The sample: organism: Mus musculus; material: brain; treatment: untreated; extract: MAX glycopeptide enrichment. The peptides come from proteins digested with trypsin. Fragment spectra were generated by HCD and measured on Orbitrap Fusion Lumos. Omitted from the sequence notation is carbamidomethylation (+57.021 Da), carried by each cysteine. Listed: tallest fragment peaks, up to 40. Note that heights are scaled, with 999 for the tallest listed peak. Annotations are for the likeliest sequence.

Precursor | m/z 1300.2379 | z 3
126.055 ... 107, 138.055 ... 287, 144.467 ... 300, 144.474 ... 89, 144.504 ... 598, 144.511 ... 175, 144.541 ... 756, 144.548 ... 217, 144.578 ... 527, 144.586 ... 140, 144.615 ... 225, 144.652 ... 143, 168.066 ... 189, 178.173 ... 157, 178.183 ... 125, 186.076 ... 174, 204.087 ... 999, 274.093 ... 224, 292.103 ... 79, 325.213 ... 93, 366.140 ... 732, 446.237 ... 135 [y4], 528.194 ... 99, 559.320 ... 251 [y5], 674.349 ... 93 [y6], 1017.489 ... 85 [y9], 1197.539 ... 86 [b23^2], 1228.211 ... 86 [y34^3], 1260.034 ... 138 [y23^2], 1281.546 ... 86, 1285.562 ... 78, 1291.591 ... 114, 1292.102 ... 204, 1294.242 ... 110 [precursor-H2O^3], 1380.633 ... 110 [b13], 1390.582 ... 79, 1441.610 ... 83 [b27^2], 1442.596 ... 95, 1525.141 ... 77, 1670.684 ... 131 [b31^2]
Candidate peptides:
- TDVLGVHEAEAEEPEAGKSEAEDDEEDEVDDLPSSR (60%)